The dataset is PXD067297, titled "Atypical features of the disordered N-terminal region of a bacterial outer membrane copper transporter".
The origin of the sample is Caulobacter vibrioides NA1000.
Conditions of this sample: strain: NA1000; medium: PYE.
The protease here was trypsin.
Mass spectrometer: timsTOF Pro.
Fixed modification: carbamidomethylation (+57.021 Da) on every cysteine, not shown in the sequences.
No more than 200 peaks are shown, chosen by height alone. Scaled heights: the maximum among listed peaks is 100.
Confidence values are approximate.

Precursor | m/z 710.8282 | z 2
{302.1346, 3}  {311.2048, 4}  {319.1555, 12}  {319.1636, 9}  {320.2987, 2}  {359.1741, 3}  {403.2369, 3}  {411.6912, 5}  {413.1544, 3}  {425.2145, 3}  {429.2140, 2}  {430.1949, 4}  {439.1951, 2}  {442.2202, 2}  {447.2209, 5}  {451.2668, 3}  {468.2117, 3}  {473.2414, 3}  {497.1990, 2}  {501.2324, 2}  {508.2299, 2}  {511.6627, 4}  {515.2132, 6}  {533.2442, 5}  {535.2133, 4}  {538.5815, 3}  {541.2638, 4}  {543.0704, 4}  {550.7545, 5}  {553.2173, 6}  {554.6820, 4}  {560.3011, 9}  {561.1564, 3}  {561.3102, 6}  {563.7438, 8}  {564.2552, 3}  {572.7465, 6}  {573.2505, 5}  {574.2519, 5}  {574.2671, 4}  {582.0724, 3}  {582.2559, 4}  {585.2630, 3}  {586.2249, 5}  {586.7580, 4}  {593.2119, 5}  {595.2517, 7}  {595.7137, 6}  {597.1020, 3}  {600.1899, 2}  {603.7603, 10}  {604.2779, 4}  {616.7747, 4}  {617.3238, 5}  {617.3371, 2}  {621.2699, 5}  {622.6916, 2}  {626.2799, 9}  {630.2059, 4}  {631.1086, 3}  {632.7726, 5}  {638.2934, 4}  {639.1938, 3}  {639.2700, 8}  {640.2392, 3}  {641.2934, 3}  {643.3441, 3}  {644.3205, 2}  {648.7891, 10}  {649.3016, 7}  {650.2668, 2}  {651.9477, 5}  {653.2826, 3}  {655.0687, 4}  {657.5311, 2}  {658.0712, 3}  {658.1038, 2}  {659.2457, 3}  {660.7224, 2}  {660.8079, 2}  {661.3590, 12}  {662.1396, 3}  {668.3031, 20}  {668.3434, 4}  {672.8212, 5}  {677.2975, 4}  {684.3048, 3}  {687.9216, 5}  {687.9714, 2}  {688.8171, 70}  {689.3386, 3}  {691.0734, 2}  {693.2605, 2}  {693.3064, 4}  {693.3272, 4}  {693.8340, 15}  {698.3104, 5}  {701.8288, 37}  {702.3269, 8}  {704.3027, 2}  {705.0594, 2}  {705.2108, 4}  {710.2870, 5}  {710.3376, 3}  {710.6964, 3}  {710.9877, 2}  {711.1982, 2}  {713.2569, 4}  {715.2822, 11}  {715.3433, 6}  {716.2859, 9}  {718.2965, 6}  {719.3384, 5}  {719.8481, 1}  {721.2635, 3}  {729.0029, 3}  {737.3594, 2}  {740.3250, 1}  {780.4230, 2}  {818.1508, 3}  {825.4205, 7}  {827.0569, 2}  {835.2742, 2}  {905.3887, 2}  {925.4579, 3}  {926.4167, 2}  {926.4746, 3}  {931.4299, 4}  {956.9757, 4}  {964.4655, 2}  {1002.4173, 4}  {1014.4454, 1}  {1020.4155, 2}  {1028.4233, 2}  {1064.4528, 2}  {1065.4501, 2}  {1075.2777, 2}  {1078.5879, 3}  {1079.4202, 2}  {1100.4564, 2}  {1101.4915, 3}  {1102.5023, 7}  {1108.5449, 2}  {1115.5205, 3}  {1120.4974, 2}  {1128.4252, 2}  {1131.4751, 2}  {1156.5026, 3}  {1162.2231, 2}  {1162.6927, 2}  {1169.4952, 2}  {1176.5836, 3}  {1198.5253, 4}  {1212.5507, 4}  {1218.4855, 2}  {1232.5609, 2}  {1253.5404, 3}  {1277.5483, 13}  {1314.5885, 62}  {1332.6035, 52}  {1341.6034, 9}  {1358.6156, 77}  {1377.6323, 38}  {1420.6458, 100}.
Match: VASVDTYTLQDGK plus an aluminium ion in place of three protons (+23.958 Da), site not determined
Certainty: low, 40%
Explained peaks: 302.1346 [y3-NH3], 319.1636 [y3], 429.2140 [y4-H2O], 430.1949 [y4-NH3], 447.2209 [y4], 560.3011 [y5], 582.2559 [y10++], 616.7747 [y11-H2O++], 643.3441 [y6-H2O], 644.3205 [y6-NH3], 661.3590 [y6], 701.8288 [p-H2O++], 702.3269 [p-H2O++ 13C], 925.4579 [y8], 1064.4528 [y9], 1065.4501 [y9 13C], 1102.5023 [b10], 1232.5609 [y11-H2O]